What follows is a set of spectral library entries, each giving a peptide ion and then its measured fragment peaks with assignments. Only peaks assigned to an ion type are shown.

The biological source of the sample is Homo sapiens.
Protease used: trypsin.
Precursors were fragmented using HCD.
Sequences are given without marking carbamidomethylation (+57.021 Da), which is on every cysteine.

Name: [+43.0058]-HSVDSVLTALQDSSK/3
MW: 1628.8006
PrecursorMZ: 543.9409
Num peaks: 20
129.102 648 y1-H2O+
130.087 127 y1-NH3+
147.113 210 y1+
321.178 237 y3+
432.718 160 b8-H2O++
436.205 279 y4+
482.199 273 b4+
547.239 278 y5-NH3+
551.222 531 b5-H2O+
564.261 429 y5+
569.232 420 b5+
650.290 910 b6-H2O+
668.302 234 b6+
677.346 779 y6+
748.382 734 y7+
781.392 138 b7+
849.431 999 y8+
864.423 170 b8-H2O+
944.500 132 y9-H2O+
962.519 196 y9+
Estimated probability: 0.99

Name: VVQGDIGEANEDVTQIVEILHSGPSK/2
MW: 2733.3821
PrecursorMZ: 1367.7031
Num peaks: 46
101.072 140 immonium Q
171.149 208 a2+
186.088 82 internal QG
199.145 161 b2+
228.134 106 internal VQ
286.140 84 internal GDI
301.114 542 internal QGD
327.203 293 b3+
331.198 206 y3+
384.224 82 b4+
388.220 430 y4+
400.183 175 internal VQGD
414.198 158 internal QGDI
475.251 779 y5+
481.243 164 b5-H2O+
499.251 643 b5+
612.305 828 y6+
669.357 131 b7+
725.395 999 y7+
798.399 267 b8+
838.479 485 y8+
869.438 185 b9+
949.512 77 y9-H2O+
967.521 712 y9+
1062.032 220 y20++
1066.591 757 y10+
1112.524 88 b11+
1118.580 356 y21++
1179.675 419 y11+
1196.094 95 y23-NH3++
1204.600 166 y23++
1227.547 118 b12+
1259.628 79 y24-H2O++
1260.120 267 y24-NH3++
1268.630 214 y24++
1307.736 243 y12+
1326.615 102 b13+
1358.694 166 prec-H2O++
1359.190 384 prec-NH3++
1408.779 688 y13+
1507.848 365 y14+
1622.877 283 y15+
1751.924 168 y16+
1865.969 260 y17+
1936.998 265 y18+
2123.076 265 b20+
Estimated probability: 0.99

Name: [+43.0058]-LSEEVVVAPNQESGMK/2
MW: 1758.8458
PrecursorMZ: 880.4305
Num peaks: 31
129.103 64 a1+
147.113 21 y1+
157.098 30 b1+
199.071 22 internal SE-H2O
217.082 77 internal SE
226.119 57 b2-H2O+
244.128 21 b2+
259.092 52 internal EE
328.114 21 internal SEE-H2O
340.160 20 internal PNQ
346.124 290 internal SEE
355.161 168 b3-H2O+
358.161 27 internal EEV
373.172 142 b3+
422.209 108 y4+
445.193 75 internal SEEV
469.203 29 internal PNQE
484.202 29 b4-H2O+
502.214 726 b4+
551.252 53 y5+
601.283 676 b5+
700.353 335 b6+
793.345 20 y7+
799.425 23 b7+
873.382 29 y8-NH3+
890.404 999 y8+
944.421 19 y9-NH3+
961.441 805 y9+
1060.509 565 y10+
1159.577 333 y11+
1258.650 114 y12+
Estimated probability: 0.99